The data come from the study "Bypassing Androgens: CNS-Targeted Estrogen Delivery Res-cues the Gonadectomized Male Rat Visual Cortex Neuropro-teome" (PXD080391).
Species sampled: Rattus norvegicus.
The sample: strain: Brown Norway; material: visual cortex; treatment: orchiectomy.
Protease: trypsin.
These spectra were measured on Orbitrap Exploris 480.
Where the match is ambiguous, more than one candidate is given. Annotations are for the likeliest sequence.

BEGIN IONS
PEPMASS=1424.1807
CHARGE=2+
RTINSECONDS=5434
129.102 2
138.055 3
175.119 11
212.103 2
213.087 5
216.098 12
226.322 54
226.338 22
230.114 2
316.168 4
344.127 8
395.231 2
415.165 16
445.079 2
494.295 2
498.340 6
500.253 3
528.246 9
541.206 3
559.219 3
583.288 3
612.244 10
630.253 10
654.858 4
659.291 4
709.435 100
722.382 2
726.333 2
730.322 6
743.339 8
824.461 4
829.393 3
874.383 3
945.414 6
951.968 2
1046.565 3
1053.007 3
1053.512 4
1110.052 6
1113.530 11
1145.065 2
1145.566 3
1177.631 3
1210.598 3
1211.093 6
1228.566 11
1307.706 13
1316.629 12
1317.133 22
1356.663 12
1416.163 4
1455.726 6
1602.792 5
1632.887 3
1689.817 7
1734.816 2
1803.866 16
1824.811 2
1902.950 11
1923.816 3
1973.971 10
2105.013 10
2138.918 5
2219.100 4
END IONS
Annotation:
- 175.12: y1
- 498.34: y4
- 709.44: y6
- 824.46: y7
- 1113.53: y9
- 1228.57: y10
- 1356.66: y11
- 1455.73: y12
- 1602.79: y13
- 1689.82: y14
- 1803.87: y15
- 1902.95: y16
- 951.97: y16++
- 1973.97: y17
- 2105.01: y18
- 1053.01: y18++
- 1145.07: y20++
- 1210.60: y21++
- 1316.63: y23++
- 216.10: b2
- 559.22: b5
- 630.25: b6
- 743.34: b7
- 874.38: b8
- 945.41: b9
- 1734.82: b16
- 2138.92: b19
- 541.21: b5-H2O
- 612.24: b6-H2O
- 212.10: internal PN
- 213.09: internal PD
- 316.17: internal MAI
- 344.13: internal PDM
- 415.17: internal PDMA
- 528.25: internal PDMAI
- 659.29: internal PDMAIM
- 1053.51: y18++ iso1
- 1145.57: y20++ iso1
- 1211.09: y21++ iso1
- 1317.13: y23++ iso1
Shortlist:
1. SQPDMAIMAVNSFVKDC(+57.02)EDPNPLIR (very high, 99%)
PTMs: carbamidomethylation on C17; Formula: C121H195N33O40S3; Error: +2.4 ppm; Intensity explained: 72%; Bond coverage: 18 of 24; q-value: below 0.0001; Protein match: AP-2 complex subunit beta (Ap2b1, P62944); Protein positions: 79-103; Order not fixed by the main ion series: S1-Q2, P3-D4, C17-E18, P20-N21, P22-I24